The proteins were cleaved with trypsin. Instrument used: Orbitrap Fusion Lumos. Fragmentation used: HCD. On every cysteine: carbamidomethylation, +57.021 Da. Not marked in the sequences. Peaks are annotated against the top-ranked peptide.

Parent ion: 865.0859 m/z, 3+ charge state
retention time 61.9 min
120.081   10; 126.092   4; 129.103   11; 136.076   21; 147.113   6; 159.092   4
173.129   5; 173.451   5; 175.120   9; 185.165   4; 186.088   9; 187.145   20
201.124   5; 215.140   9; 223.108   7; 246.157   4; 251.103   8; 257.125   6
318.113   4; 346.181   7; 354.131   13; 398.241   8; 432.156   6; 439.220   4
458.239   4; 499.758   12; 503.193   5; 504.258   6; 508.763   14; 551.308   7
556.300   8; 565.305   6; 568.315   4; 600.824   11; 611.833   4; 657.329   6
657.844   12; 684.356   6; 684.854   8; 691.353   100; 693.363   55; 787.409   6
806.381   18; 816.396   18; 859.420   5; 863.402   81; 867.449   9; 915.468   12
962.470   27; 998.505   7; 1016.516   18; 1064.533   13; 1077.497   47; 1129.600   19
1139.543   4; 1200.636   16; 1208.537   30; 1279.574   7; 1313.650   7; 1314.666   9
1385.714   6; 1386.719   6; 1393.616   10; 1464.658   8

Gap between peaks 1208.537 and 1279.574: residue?
The gap equals 71.037 and corresponds to alanine (A), which has a residue mass of 71.037.

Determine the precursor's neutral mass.
2592.236 Da, which is the difference m/z − 1.00728 multiplied by 3.

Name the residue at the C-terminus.
Arginine (R).

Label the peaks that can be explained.
175.120 y1 | 246.157 y2 | 691.353 y6 | 346.181 y6^2 | 806.381 y7 | 863.402 y8 | 962.470 y9 | 1077.497 y10 | 1208.537 y11 | 1279.574 y12 | 1393.616 y13 | 1464.658 y14 | 251.103 b2 | 504.258 b4 | 787.409 b7 | 915.468 b8 | 458.239 b8^2 | 1016.516 b9 | 508.763 b9^2 | 1129.600 b10 | 565.305 b10^2 | 1200.636 b11 | 600.824 b11^2 | 657.844 b12^2 | 1385.714 b13 | 693.363 b13^2 | 816.396 b15^2 | 998.505 b9-H2O | 499.758 b9-H2O^2 | 556.300 b10-H2O^2 | 684.356 b13-H2O^2 | 684.854 b13-NH3^2 | 223.108 a2 | 859.420 prec-NH3^3 | 186.088 int. AN | 187.145 int. TI-CO | 215.140 int. TI | 257.125 int. ANA | 318.113 int. AMD | 432.156 int. NAMD | 120.081 imm(F) | 136.076 imm(Y) | 1386.719 b13 iso1

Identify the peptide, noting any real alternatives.
YSPRPSVQTIANAMDVGDPSNFAR (0.99)